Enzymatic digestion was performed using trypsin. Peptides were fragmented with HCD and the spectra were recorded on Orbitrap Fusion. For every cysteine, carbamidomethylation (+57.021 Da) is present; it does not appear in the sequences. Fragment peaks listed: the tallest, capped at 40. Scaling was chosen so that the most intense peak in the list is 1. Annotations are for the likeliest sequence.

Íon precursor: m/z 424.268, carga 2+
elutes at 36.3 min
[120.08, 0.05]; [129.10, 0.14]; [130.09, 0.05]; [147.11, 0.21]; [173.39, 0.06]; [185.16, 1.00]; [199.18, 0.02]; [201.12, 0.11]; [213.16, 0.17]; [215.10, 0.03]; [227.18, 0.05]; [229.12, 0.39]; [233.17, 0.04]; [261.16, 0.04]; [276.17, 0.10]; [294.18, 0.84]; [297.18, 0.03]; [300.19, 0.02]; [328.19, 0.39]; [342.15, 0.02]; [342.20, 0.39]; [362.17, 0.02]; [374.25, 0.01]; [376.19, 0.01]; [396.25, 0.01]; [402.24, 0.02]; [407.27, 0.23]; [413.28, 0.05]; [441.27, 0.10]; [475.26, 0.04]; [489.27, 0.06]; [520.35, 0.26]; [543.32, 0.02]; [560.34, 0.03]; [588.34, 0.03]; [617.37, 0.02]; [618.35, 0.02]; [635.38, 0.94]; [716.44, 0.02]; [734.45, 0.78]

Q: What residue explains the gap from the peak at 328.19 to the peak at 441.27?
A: The gap amounts to 113.08; the matching residue is leucine or isoleucine (L/I) at residue mass 113.08.

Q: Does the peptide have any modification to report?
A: The answer is no.

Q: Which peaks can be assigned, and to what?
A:
y1 147.11
y2 294.18
y3 407.27
y4 520.35
y5 635.38
y6 734.45
b2 213.16
b3 328.19
b4 441.27
y1-H2O 129.10
y1-NH3 130.09
y2-H2O 276.17
y5-H2O 617.37
y5-NH3 618.35
y6-H2O 716.44
a2 185.16
a3 300.19
a4 413.28
internal-LL-CO 199.18
internal-DL-CO 201.12
internal-VD 215.10
internal-LL 227.18
internal-DL 229.12
internal-LF-CO 233.17
internal-LF 261.16
internal-DLL 342.20
internal-LLF 374.25
internal-DLLF 489.27
Imm-F 120.08

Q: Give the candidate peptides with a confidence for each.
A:
  IVDLLFK - 99%

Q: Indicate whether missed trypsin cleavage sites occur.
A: Missed sites: 0.

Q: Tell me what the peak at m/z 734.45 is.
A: Assignment for m/z 734.45: y6, i.e. the last 6 residues (VDLLFK), charge 1+.

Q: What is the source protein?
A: ATP-dependent Clp protease ATP-binding subunit ClpC1 (clpC1, A0A0D8FUM5), residues 741 to 747.

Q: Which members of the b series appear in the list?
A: b2, b3 and b4.